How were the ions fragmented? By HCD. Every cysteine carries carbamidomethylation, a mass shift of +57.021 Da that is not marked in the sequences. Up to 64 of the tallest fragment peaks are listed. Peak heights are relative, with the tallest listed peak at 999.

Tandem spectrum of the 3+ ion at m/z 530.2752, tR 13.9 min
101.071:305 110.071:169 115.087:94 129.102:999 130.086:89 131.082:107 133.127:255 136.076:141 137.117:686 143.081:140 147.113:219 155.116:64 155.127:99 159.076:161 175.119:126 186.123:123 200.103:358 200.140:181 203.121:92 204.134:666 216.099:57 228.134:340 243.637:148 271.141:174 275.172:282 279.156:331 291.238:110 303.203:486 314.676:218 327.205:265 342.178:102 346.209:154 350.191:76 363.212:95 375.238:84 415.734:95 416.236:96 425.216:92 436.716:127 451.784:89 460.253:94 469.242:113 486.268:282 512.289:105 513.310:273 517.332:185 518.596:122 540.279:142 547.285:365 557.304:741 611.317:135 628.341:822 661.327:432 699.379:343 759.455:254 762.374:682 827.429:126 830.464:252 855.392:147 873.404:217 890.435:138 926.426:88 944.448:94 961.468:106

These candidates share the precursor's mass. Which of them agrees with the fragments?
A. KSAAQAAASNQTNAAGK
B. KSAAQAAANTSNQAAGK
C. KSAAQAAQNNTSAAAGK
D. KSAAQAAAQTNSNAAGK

D; KSAAQAAAQTNSNAAGK. Matches among the b and y ions: 15 for A, 14 for B, 11 for C and 18 for D.

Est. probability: 99%
What each peak is: 101.071 -> Imm-Q | 115.087 -> internal AA-28 | 129.102 -> y1-18 | 130.086 -> y1-17 | 131.082 -> internal SA-28 | 143.081 -> internal AA | 147.113 -> y1 | 159.076 -> internal SA | 186.123 -> y2-18 | 200.103 -> internal AQ | 204.134 -> y2 | 216.099 -> internal TN | 243.637 -> b5^2+ | 271.141 -> internal AAQ | 275.172 -> y3 | 279.156 -> b6^2+ | 314.676 -> b7^2+ | 342.178 -> internal AAQA | 346.209 -> y4 | 350.191 -> b8^2+ | 436.716 -> y9-18^2+ | 460.253 -> y5 | 469.242 -> b5-17 | 486.268 -> b5 | 540.279 -> b6-17 | 547.285 -> y6 | 557.304 -> b6 | 611.317 -> b7-17 | 628.341 -> b7 | 661.327 -> y7 | 699.379 -> b8 | 762.374 -> y8 | 873.404 -> y9-17 | 890.435 -> y9 | 944.448 -> y10-17 | 961.468 -> y10